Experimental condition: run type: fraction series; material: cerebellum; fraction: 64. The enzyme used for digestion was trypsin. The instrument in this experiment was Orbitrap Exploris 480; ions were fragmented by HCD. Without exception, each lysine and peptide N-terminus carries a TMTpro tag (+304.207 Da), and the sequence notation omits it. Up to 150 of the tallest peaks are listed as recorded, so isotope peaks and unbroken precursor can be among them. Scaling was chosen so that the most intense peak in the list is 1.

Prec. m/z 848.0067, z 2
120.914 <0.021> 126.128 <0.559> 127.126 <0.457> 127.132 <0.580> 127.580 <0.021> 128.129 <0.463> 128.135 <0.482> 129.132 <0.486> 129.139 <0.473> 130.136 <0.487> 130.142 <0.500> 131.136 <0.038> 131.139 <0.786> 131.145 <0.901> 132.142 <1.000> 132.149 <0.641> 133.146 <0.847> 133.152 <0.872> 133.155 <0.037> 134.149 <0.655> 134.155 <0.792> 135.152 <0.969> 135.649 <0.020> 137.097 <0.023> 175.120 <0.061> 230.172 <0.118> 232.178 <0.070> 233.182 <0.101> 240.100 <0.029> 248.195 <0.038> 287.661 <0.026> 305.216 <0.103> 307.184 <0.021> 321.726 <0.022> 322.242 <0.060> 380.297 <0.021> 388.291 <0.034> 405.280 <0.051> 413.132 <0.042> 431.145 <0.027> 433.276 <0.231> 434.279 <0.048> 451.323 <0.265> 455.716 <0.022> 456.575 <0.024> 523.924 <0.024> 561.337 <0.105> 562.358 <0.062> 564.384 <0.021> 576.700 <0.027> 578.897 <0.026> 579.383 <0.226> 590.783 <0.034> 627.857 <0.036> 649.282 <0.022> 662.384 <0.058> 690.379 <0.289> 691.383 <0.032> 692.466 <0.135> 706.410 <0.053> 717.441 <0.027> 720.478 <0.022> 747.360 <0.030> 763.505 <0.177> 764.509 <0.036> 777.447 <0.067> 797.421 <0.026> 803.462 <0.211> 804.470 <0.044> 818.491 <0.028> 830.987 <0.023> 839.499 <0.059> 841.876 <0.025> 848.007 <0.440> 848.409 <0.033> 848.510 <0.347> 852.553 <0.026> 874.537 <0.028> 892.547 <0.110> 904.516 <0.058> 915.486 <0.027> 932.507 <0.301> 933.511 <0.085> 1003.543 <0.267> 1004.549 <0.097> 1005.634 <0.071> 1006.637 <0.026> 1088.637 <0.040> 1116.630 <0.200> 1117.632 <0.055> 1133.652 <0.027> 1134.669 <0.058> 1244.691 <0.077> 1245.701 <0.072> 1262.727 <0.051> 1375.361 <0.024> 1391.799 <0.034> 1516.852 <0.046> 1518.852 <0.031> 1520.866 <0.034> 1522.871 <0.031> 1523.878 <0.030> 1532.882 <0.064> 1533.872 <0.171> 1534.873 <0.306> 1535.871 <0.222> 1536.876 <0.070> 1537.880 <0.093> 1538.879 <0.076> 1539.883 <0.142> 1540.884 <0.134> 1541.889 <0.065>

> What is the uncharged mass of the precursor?
1693.999 Da, obtained as 2 × (m/z − 1.00728).

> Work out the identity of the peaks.
reporter = 126.128, reporter = 127.126, reporter = 127.132, reporter = 128.129, reporter = 128.135, reporter = 129.132, reporter = 129.139, reporter = 130.136, reporter = 130.142, reporter = 131.136, reporter = 131.139, reporter = 131.145, reporter = 132.142, reporter = 132.149, reporter = 133.146, reporter = 133.152, reporter = 133.155, reporter = 134.149, reporter = 134.155, reporter = 135.152, intact tag = 305.216, a1 = 405.280, b1 = 433.276, b1 isotope = 434.279, y1 = 451.323, b2 = 561.337, y2-NH3 = 562.358, y2 = 579.383, a3 = 662.384, b3 = 690.379, b3 isotope = 691.383, y3 = 692.466, y4 = 763.505, y4 isotope = 764.509, b4 = 803.462, b4 isotope = 804.470, precursor-NH3++ = 839.499, precursor++ = 848.007, precursor++ isotope = 848.510, y5-H2O = 874.537, y5 = 892.547, a5 = 904.516, b5-NH3 = 915.486, b5 = 932.507, b5 isotope = 933.511, b6 = 1003.543, b6 isotope = 1004.549, y6 = 1005.634, y6 isotope = 1006.637, a7 = 1088.637, b7 = 1116.630, b7 isotope = 1117.632, y7 = 1134.669, b8 = 1244.691, b8 isotope = 1245.701, y8 = 1262.727

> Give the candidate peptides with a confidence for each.
QQELEALQK
Confidence: 99%
Next best: -

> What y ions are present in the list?
y1, y2, y3, y4, y5, y6, y7 and y8.

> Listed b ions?
b1, b2, b3, b4, b5, b6, b7 and b8.

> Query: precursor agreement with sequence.
m/z calculated: 848.0003. Resulting error: +7.6 ppm.